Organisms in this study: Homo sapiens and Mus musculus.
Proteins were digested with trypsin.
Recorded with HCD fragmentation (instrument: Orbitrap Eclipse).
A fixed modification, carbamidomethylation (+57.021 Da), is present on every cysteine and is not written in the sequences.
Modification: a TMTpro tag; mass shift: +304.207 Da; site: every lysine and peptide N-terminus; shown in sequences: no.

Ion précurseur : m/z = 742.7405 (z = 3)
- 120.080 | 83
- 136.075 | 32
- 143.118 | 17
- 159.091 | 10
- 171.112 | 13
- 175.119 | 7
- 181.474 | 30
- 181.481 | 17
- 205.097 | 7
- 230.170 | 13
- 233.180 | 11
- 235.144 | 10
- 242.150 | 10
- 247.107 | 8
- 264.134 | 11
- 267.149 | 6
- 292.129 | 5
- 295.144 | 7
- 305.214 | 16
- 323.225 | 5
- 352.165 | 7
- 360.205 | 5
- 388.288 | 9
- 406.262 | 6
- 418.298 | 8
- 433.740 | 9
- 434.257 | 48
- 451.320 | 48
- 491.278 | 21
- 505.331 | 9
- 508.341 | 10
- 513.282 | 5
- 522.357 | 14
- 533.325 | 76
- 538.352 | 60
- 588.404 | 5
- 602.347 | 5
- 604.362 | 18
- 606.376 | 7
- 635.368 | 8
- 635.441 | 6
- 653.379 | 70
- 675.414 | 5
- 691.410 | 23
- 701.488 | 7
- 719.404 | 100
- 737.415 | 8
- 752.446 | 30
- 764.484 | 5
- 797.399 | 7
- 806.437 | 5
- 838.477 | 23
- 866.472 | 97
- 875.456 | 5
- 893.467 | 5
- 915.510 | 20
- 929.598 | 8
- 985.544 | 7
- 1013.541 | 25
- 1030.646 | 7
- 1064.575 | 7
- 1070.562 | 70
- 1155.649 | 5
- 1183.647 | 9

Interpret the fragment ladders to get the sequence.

With a charge of 3+, the precursor at m/z 742.7405 amounts to 2225.200 Da as a neutral molecule.

The y-ion series, read from the C-terminus, with a start of 19.018 (water plus a proton):
y1 451.320: +432.302 = K(+304.21)
y2 538.352: +87.032 = S
y3 653.379: +115.027 = D
y4 752.446: +99.067 = V
y5 915.510: +163.064 = Y
From the last y ion up to MH+: 1310.70 = a gap, left open

b-ion series, N-terminus onward, starting at 1.007 (a proton):
b1 434.257: +433.250 = E with the terminal +304.21
b2 533.325: +99.068 = V
b3 719.404: +186.079 = W
b4 866.472: +147.068 = F
b5 1013.541: +147.069 = F
b6 1070.562: +57.021 = G
b7 1183.647: +113.085 = L/I

b 1183.647 plus y 915.510 differs from the neutral mass plus two protons by 128.06 = Q

The matching peptide is EVWFFGLQYVDSK; 2225.202 Da is its calculated mass. The ladders do not distinguish L from I.

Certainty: 0.99
Assignments: 451.320 = y1; 538.352 = y2; 653.379 = y3; 752.446 = y4; 915.510 = y5; 434.257 = b1; 533.325 = b2; 719.404 = b3; 866.472 = b4; 1013.541 = b5; 1070.562 = b6; 1183.647 = b7; 635.368 = y3-H2O; 513.282 = y6-H2O 2+; 406.262 = a1; 505.331 = a2; 691.410 = a3; 838.477 = a4; 985.544 = a5; 1155.649 = a7; 143.118 = int(GL-CO); 171.112 = int(GL); 205.097 = int(FG); 242.150 = int(LQ); 264.134 = int(QY-CO); 267.149 = int(FF-CO); 292.129 = int(QY); 295.144 = int(FF); 352.165 = int(FFG); 120.080 = immonium F; 136.075 = immonium Y; 159.091 = immonium W; 305.214 = whole tag